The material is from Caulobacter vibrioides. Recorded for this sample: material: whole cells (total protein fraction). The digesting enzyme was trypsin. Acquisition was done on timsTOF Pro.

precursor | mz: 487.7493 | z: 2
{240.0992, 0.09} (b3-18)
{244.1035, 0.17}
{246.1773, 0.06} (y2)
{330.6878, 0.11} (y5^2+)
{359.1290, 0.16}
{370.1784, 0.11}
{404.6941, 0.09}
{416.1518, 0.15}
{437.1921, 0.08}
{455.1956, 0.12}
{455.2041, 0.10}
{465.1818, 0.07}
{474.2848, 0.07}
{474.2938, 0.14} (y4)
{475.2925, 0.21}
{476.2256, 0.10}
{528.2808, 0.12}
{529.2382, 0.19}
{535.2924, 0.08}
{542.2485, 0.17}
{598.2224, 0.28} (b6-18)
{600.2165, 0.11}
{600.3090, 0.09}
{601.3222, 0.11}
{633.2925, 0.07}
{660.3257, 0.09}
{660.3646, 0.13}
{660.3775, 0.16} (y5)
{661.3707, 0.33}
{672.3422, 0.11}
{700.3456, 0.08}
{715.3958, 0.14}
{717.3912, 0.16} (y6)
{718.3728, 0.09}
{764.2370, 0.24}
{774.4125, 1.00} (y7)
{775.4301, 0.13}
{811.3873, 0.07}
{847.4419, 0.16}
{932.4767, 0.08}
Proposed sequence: EAGGWDLVK
Confidence: 99%
Formula: C44H67N11O14
Calculated mass: 973.4869 Da
Precursor mass error: -2.9 ppm
Source protein: Thiazole synthase (thiG, Q9A746)
Position in protein: 104-112
Organism: Caulobacter vibrioides
Neutral mass: 973.484 Da
Order taken from the database: E1-A2, D6-L7, V8-K9